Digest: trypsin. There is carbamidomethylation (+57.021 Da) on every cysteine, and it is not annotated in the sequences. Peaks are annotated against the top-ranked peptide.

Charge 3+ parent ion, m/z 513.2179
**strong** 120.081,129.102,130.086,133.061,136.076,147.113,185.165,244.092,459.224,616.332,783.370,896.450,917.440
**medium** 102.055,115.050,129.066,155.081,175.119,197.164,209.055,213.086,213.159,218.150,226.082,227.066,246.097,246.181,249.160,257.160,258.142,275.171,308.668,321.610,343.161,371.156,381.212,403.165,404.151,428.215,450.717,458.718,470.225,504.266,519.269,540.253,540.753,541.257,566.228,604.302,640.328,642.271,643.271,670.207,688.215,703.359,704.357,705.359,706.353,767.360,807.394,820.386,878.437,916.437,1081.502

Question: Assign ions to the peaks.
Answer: a1 = 102.06 | Imm-F = 120.08 | y1-H2O = 129.10 | y1-NH3 = 130.09 | y1 = 147.11 | b2-H2O = 226.08 | b2-NH3 = 227.07 | b2 = 244.09 | y2 = 246.18 | y6^2+ = 308.67 | int. PGSE = 371.16 | int. PGSEV = 470.23 | y6 = 616.33 | b5-H2O = 670.21 | b5 = 688.22 | y7 = 703.36

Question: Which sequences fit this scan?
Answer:
  ENHM[+15.9949]CFSPGSEVK, 99%

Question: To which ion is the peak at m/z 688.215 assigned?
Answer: That's b5 at m/z 688.215, in other words the first 5 residues (ENHMC), charge 1+.

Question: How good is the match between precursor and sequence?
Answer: Calculation gives m/z 513.2185, hence an error of -1.2 ppm.

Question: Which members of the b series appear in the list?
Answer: b2 and b5.